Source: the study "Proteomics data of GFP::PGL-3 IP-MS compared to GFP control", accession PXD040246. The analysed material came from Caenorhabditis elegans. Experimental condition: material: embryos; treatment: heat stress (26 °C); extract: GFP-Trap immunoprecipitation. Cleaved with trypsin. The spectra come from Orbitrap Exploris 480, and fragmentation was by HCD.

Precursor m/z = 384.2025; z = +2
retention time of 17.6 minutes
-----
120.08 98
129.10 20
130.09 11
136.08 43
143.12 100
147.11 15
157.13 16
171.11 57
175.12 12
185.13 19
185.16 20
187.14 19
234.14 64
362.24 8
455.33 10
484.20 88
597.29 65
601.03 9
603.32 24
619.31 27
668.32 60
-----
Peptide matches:
  VAIVC[+47.9847]SK (90%)
Molecular formula: C31H58N8O12S; Precursor mass error: +1.2 ppm; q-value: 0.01; Neutral mass: 766.390 Da; Residues whose order the peaks leave open: V4-C5
Assigned peaks:
-----
120.08 98 "n/a"
129.10 20 "y1-H2O+"
130.09 11 "y1-NH3+"
136.08 43 "n/a"
143.12 100 "a2+"
147.11 15 "y1+"
157.13 16 "AI-CO internal"
171.11 57 "b2+"
175.12 12 "n/a"
185.13 19 "AI internal"
185.16 20 "n/a"
187.14 19 "n/a"
234.14 64 "y2+"
362.24 8 "n/a"
455.33 10 "n/a"
484.20 88 "y4+"
597.29 65 "y5+"
601.03 9 "n/a"
603.32 24 "n/a"
619.31 27 "n/a"
668.32 60 "y6+"
-----